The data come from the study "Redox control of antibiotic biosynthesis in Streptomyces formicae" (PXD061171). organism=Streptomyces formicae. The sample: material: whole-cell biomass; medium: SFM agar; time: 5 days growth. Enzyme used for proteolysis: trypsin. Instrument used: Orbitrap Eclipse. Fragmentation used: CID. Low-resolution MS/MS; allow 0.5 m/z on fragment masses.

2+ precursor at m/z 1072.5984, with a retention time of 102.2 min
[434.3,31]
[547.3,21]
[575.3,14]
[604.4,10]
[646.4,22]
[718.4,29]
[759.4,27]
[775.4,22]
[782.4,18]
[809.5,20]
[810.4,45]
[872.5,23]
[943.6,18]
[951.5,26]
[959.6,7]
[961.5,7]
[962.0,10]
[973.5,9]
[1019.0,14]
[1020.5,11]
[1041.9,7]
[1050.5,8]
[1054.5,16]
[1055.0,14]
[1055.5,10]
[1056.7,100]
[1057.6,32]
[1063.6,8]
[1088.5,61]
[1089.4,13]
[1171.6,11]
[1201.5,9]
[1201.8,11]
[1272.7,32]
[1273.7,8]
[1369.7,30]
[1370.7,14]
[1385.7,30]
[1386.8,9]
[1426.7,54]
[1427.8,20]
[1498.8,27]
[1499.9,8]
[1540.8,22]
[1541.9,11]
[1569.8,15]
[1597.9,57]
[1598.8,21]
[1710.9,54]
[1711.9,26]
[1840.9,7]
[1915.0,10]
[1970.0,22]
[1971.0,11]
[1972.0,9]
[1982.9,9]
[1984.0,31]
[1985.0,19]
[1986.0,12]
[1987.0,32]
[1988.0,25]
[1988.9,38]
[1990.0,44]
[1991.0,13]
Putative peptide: [TMTpro]-ELGNGPTDLALLASALER
Probability correct: 99%
Mods: a TMTpro tag on the N-terminus
Elemental formula: C87[13C]7H159N23[15N]2O31
Error: +0.6 ppm
Bonds covered: 14 of 17
Species: Streptomyces formicae
Observed mass: 2143.182 Da
Residues the ladder does not order: A10-L11, S14-L16
Fragment ions: 434.3 b1, 547.3 b2, 575.3 y5, 604.4 b3, 646.4 y6, 718.4 b4, 759.4 y7, 775.4 b5, 872.5 b6 or y8, 943.6 y9, 973.5 b7, 1056.7 y10, 1057.6 y10 iso1, 1063.6 prec-H2O 2+, 1088.5 b8, 1089.4 b8 iso1, 1171.6 y11, 1201.5 b9, 1272.7 y12, 1273.7 y12 iso1, 1369.7 y13, 1370.7 y13 iso1, 1385.7 b11, 1386.8 b11 iso1, 1426.7 y14, 1427.8 y14 iso1, 1498.8 b12, 1499.9 b12 iso1, 1540.8 y15, 1541.9 y15 iso1, 1569.8 b13, 1597.9 y16, 1598.8 y16 iso1, 1710.9 y17, 1711.9 y17 iso1, 1840.9 b16, 1970.0 b17, 1971.0 b17 iso1